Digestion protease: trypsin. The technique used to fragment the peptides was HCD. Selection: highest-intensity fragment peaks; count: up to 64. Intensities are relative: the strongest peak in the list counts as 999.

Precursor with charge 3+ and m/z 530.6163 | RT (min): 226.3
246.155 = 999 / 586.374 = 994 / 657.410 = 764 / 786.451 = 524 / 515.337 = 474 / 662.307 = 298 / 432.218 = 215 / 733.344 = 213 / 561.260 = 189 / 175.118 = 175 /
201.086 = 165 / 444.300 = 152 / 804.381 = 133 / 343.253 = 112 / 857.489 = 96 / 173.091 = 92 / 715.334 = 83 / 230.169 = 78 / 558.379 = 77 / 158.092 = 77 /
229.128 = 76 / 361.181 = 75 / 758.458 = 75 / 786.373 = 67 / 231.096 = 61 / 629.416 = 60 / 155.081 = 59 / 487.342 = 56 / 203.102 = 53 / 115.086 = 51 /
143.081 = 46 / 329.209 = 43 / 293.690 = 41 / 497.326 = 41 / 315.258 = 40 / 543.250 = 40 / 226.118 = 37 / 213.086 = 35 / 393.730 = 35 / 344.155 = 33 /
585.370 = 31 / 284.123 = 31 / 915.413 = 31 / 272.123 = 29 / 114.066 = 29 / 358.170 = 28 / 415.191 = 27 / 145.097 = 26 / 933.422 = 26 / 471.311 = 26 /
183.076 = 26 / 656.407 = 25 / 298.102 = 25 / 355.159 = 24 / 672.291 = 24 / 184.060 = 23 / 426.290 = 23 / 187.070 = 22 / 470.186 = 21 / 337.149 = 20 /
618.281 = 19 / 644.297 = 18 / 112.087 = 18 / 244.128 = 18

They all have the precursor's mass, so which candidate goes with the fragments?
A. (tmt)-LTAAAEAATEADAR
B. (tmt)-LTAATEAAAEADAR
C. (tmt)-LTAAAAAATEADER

A ((tmt)-LTAAAEAATEADAR). Matches (b and y ions) = 16 for A, 9 for B and 7 for C.

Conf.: very high, 99%
Annotated peaks:
* 112.087 = immonium R-NH3
* 115.086 = internal AA-CO
* 143.081 = internal AA
* 145.097 = internal TA-CO
* 155.081 = internal TA-H2O
* 158.092 = y1-NH3
* 173.091 = internal TA
* 175.118 = y1
* 183.076 = internal AE-H2O
* 187.070 = internal AD
* 201.086 = internal AE
* 203.102 = internal TE-CO
* 213.086 = internal TE-H2O
* 226.118 = internal TAA-H2O
* 229.128 = y2-NH3
* 230.169 = intact tag
* 231.096 = internal TE
* 244.128 = internal TAA
* 246.155 = y2
* 272.123 = internal AAE
* 315.258 = a1
* 343.253 = b1
* 344.155 = y3-NH3
* 358.170 = y7-H2O²⁺
* 361.181 = y3
* 415.191 = y4-NH3
* 426.290 = b2-H2O
* 432.218 = y4
* 444.300 = b2
* 487.342 = a3
* 497.326 = b3-H2O
* 515.337 = b3
* 543.250 = y5-H2O
* 558.379 = a4
* 561.260 = y5
* 586.374 = b4
* 629.416 = a5
* 644.297 = y6-H2O
* 657.410 = b5
* 662.307 = y6
* 715.334 = y7-H2O
* 733.344 = y7
* 758.458 = a6
* 786.373 = y8-H2O
* 786.451 = b6
* 804.381 = y8
* 857.489 = b7
* 915.413 = y9-H2O
* 933.422 = y9